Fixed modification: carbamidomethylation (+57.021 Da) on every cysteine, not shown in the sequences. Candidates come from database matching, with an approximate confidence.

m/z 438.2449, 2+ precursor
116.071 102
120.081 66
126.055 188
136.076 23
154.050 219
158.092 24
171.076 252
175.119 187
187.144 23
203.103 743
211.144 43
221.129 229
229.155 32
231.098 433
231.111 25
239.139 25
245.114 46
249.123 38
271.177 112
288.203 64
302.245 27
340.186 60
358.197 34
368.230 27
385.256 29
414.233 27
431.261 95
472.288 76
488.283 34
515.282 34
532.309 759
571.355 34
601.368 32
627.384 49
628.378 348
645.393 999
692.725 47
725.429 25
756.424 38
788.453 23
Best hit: TEITE[+14.0157]LR 0.90
Modified residues: methylation on E5 | Chemical formula: C37H66N10O14 | Bonds covered: 5 of 6 | Observed mass: 874.475 Da
Ions assigned: y1 175.119, y2 288.203, y3 431.261, y4 532.309, y5 645.393, b2 231.098, y1-NH3 158.092, y2-NH3 271.177, y3-NH3 414.233, y4-NH3 515.282, y5-H2O 627.384, y6-H2O 756.424, a2 203.103, internal TE[+14.0157] 245.114, internal ITE[+14.0157]-H2O 340.186, internal ITE[+14.0157] 358.197

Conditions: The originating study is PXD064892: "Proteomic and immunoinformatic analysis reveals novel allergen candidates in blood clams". The digesting enzyme was trypsin. Recorded on Orbitrap Exploris 240.